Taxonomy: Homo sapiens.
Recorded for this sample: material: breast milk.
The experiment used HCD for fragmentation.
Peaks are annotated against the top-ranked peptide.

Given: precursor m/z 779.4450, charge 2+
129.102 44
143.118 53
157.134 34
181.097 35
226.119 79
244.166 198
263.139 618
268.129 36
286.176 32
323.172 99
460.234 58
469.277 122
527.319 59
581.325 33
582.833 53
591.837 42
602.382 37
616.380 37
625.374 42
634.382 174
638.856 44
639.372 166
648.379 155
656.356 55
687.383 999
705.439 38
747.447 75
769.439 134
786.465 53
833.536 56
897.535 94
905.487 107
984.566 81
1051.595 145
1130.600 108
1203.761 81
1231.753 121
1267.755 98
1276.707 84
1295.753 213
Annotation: 244.166 = y2 +PK, 469.277 = y4 +PQ, 1051.595 = y9, 1276.707 = y11 +PQ, 638.856 = y11++, 687.383 = y12++ +P, 129.102 = y1-H2O, 581.325 = y10-H2O++, 157.134 = a2, 323.172 = PPQ internal
Plausible peptides:
  ALPPQPLWSVPQPK 0.90
PTMs: none
Molecular formula: C75H116N18O18
Theoretical neutral mass: 1556.8715 Da
Precursor mass error: +2.5 ppm
Explained intensity: 38%
Cleavages seen: 5 of 13
Organism: Homo sapiens
Stretches of unproven order: A1-L2, P4-Q5, P6-V10, P11-Q12, P13-K14
Likely co-fragmented peptide: GRVM(ox)PVLKSPTIPF, 2+, precursor 779.44. Ions: 263.139 = y2, 460.234 = b4, 656.356 = b6, 769.439 = b7, 897.535 = b8, 984.566 = b9, 1295.753 = b12